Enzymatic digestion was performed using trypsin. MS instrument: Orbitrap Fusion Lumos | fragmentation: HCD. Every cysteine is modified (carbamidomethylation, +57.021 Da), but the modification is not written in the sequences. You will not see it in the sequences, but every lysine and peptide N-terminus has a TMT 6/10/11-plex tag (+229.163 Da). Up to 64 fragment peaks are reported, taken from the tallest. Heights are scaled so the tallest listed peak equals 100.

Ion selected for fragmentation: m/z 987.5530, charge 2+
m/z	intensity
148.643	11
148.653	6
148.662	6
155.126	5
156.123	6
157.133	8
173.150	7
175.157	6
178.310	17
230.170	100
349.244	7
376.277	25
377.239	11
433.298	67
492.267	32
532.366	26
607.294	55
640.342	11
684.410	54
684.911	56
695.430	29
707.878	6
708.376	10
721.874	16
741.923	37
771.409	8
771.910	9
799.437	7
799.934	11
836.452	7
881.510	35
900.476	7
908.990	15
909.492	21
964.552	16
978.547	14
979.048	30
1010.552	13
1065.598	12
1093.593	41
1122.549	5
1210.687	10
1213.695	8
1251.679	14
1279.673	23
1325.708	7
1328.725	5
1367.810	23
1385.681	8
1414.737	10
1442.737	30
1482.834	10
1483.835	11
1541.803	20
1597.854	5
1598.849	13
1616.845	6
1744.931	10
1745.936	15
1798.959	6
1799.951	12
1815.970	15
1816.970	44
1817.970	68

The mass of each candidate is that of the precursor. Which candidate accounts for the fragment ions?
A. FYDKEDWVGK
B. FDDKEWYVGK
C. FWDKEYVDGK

Best fit: B

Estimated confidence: confident, 99%
Peak identities:
mz,ion
376.277,y1
433.298,y2
532.366,y3
695.430,y4
881.510,y5
1010.552,y6
1367.810,y7
684.410,y7++
1482.834,y8
741.923,y8++
1597.854,y9
799.437,y9++
377.239,b1
492.267,b2
607.294,b3
964.552,b4
1093.593,b5
1279.673,b6
640.342,b6++
1442.737,b7
721.874,b7++
1541.803,b8
771.409,b8++
349.244,a1
1065.598,a5
1251.679,a6
1414.737,a7
978.547,precursor-H2O++
979.048,precursor-NH3++
836.452,internal KEWY
230.170,tag ion
684.911,y7++ 13C
771.910,b8++ 13C
799.934,y9++ 13C
1483.835,y8 13C